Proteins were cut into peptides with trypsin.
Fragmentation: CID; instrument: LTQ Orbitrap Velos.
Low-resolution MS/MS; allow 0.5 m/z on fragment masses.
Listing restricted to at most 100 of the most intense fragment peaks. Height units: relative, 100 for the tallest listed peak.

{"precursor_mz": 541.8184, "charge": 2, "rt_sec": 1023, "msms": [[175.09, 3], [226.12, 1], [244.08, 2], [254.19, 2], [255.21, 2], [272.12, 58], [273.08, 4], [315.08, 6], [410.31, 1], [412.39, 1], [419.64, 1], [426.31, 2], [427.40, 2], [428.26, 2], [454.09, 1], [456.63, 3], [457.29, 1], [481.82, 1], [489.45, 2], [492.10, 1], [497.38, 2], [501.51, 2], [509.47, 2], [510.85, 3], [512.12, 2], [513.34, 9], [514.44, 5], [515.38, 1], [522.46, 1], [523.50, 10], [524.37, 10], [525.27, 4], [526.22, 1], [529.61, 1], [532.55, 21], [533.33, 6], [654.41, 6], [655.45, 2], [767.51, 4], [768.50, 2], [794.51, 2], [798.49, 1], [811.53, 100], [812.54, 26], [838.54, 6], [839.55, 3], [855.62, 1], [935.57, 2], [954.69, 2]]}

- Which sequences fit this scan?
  {"KVIAQGVDPR": "secure"}

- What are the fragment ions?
  175.09 y1; 254.19 y2-18; 255.21 y2-17; 272.12 y2; 428.26 y8^2+; 523.50 b5-17; 532.55 precursor-18^2+; 654.41 y6-17; 655.45 y6-17 13C; 811.53 b8; 812.54 b8 13C; 838.54 y8-17; 839.55 y8-17 13C

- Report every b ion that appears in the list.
  b8.